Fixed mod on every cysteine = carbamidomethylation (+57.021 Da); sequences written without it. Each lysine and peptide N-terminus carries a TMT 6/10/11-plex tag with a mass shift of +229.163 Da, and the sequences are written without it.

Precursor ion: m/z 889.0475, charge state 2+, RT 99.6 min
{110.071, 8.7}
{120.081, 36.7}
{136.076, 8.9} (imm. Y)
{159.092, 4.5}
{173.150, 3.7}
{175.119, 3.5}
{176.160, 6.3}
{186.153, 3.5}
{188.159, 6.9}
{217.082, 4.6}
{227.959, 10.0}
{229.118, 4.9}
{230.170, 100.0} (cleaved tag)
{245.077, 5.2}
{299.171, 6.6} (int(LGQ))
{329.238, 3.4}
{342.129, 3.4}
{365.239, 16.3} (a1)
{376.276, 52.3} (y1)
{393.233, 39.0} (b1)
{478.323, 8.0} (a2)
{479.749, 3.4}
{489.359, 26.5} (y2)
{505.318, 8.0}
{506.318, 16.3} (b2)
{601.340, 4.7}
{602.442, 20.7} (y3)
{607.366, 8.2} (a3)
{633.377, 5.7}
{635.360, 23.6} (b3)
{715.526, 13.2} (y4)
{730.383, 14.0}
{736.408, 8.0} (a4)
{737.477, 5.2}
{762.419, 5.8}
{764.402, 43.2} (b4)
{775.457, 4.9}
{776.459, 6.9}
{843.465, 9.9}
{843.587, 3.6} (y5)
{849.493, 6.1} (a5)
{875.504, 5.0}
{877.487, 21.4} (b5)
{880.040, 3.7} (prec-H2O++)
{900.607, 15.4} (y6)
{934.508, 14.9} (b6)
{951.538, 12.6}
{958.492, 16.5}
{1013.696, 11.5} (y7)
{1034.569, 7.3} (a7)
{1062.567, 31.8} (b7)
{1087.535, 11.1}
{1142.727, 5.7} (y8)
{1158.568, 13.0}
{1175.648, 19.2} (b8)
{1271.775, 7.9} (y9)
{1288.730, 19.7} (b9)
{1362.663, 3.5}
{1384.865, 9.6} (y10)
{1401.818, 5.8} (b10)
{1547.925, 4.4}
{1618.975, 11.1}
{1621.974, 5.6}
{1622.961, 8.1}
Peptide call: YIEELGQLLIK
Estimated confidence: 99%
Mods: only the fixed ones
Residues the ladder does not order: none

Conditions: Material from Drosophila melanogaster was analysed. Recorded for this sample: material: embryos; time: 18-24 h after egg laying; extract: anti-HA immunoprecipitation; mixed conditions: BRWD3-HA IP and Oregon-R control IP, 3 replicates each. The peptides come from proteins digested with trypsin. How were the spectra acquired? On Orbitrap Fusion, using HCD.